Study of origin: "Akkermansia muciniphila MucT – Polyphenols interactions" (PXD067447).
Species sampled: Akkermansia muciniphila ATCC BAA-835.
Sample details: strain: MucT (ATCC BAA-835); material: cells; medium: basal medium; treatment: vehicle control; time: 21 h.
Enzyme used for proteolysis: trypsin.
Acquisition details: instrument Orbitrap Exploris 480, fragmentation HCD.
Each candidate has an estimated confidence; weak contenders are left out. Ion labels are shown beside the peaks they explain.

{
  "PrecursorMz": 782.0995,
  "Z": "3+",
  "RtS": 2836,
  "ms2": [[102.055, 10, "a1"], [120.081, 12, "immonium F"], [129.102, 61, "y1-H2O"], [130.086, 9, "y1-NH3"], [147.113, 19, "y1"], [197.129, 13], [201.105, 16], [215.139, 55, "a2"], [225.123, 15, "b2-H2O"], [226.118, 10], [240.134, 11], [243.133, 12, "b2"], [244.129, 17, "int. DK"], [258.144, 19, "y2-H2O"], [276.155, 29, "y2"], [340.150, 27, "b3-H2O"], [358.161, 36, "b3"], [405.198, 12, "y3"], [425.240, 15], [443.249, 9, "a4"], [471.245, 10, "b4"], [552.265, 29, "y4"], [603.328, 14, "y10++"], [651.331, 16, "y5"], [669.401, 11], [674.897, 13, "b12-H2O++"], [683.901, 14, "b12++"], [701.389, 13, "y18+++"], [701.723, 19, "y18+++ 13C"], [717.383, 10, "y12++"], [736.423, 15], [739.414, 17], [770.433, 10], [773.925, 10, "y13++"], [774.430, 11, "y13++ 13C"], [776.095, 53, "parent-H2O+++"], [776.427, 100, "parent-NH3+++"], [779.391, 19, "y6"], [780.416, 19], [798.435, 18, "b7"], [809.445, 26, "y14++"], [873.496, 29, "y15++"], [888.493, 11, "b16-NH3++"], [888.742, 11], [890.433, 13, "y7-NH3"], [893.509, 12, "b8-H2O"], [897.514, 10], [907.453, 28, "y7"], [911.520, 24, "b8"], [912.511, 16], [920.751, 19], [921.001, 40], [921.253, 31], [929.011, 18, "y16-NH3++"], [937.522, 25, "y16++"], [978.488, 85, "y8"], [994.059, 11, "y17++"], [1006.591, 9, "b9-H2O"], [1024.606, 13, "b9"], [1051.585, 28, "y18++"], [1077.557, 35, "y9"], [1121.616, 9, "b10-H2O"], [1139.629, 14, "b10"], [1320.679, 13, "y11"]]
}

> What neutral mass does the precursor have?
2343.277 Da [(m/z − 1.00728) × 3].

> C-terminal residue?
It is lysine (K).

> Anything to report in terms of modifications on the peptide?
Negative.

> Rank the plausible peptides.
ELDIQKAIIDKVAQQVFEEK [firm, 99%]